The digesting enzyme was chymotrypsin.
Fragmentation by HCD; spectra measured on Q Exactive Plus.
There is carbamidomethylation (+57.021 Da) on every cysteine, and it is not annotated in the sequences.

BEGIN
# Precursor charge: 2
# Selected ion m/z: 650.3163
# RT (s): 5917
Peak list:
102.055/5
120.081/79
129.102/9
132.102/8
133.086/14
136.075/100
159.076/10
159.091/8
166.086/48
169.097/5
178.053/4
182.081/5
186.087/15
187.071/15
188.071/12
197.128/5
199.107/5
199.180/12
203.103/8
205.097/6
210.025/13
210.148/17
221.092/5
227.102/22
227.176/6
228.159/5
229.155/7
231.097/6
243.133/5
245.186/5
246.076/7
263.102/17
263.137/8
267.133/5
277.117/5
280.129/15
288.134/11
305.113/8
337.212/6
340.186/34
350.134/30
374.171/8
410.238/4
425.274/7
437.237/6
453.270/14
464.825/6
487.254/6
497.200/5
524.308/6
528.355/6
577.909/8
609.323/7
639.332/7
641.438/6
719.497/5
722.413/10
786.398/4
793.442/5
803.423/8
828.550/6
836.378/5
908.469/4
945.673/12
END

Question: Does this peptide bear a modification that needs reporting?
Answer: Negative.

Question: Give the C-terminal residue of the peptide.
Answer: Phenylalanine, i.e. F.

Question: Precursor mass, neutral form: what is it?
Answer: That works out to 1298.618 Da: (m/z − 1.00728) × 2.

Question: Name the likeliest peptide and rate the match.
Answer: DAYFPELIANF 0.99

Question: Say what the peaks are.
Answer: 102.055 -> E immonium | 120.081 -> F immonium | 136.075 -> Y immonium | 159.076 -> a2 | 166.086 -> y1 | 186.087 -> internal AN | 187.071 -> b2 | 199.107 -> internal PE-CO | 199.180 -> internal LI-CO | 227.102 -> internal PE | 227.176 -> internal LI | 243.133 -> internal EL | 263.102 -> y2-NH3 | 280.129 -> y2 | 340.186 -> internal PEL | 350.134 -> b3 | 374.171 -> internal FPE | 453.270 -> internal PELI | 487.254 -> internal FPEL | 497.200 -> b4 | 524.308 -> internal PELIA | 786.398 -> y7-NH3 | 803.423 -> y7 | 836.378 -> b7

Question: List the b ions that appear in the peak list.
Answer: b2, b3, b4 and b7.

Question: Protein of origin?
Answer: Mitochondrial outer membrane protein SLC25A46 (SLC25A46, Q96AG3), residues 311 to 321.

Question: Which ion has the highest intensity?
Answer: That's Y immonium at m/z 136.075, in other words the immonium ion of tyrosine.